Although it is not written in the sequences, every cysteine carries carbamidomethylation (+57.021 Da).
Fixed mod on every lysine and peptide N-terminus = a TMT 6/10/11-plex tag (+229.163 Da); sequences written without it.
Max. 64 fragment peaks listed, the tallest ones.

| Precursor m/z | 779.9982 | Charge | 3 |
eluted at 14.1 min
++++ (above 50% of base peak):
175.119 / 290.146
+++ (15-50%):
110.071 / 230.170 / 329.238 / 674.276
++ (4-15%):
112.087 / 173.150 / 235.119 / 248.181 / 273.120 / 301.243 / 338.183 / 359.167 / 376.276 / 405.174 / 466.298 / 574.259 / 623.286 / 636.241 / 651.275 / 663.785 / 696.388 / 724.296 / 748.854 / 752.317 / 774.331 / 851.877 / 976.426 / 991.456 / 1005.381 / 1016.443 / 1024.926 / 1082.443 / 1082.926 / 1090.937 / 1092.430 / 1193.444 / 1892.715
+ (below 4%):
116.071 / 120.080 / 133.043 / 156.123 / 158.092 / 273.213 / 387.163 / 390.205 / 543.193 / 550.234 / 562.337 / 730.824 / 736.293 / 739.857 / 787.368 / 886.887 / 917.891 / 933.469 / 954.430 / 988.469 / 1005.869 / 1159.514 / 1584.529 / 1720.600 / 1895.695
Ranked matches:
- VHTECCHGDLLECADDR plus a sodium ion in place of a proton (+21.982 Da), site not determined 90%
Protein: Albumin (ALB, P02768)
Protein positions: 265-281
Organism: Homo sapiens
Neutral mass: 2336.973 Da
Peak annotations: 110.071 is Imm-H, 112.087 is Imm-R-NH3, 133.043 is Imm-C(cam), 158.092 is y1-NH3, 175.119 is y1, 230.170 is whole tag, 273.120 is y2-NH3, 290.146 is y2, 301.243 is a1, 329.238 is b1, 387.163 is y3-H2O, 405.174 is y3, 466.298 is b2, 636.241 is y5, 674.276 is b9++, 696.388 is b4, 730.824 is b10++, 774.331 is prec-NH3+++, 787.368 is b11++, 851.877 is b12++, 991.456 is y8, 1005.381 is y16++, 1016.443 is b6, 1024.926 is b15++, 1082.443 is b16++

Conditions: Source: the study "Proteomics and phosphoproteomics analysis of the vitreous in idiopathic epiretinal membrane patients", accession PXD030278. The sample comes from Homo sapiens. The sample: material: vitreous humor. The protein sample was treated with trypsin for digestion. Acquisition: HCD on Orbitrap Exploris 480.